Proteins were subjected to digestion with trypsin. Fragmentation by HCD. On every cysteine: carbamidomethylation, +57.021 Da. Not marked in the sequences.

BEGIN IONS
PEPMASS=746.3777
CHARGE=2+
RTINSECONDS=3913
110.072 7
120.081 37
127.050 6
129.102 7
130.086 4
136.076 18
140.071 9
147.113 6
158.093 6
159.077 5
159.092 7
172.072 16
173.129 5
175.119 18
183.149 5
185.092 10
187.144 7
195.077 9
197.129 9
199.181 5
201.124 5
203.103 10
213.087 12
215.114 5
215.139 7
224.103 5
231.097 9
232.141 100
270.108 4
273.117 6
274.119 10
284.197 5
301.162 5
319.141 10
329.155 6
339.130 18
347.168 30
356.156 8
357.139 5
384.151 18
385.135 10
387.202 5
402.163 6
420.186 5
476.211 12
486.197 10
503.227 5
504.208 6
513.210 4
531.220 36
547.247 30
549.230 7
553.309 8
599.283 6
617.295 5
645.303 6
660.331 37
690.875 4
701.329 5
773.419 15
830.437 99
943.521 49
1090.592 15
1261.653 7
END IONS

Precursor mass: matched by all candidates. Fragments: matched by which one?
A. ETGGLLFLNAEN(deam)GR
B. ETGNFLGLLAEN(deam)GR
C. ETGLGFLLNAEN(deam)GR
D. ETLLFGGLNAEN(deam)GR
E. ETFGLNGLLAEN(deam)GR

Select B (ETGNFLGLLAEN(deam)GR).

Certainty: firm
Annotated peaks: 120.081: imm. F, 158.093: y1-NH3, 159.077: internal TG, 172.072: internal GN, 175.119: y1, 203.103: a2, 213.087: b2-H2O, 215.114: y2-NH3, 231.097: b2, 232.141: y2, 270.108: b3-H2O, 284.197: internal LGL, 319.141: internal GNF, 329.155: y3-H2O, 347.168: y3, 384.151: b4-H2O, 385.135: b4-NH3, 402.163: b4, 420.186: internal TGNF, 476.211: y4, 531.220: b5-H2O, 547.247: y5, 549.230: b5, 660.331: y6, 701.329: b7-H2O, 773.419: y7, 830.437: y8, 943.521: y9, 1090.592: y10, 1261.653: y12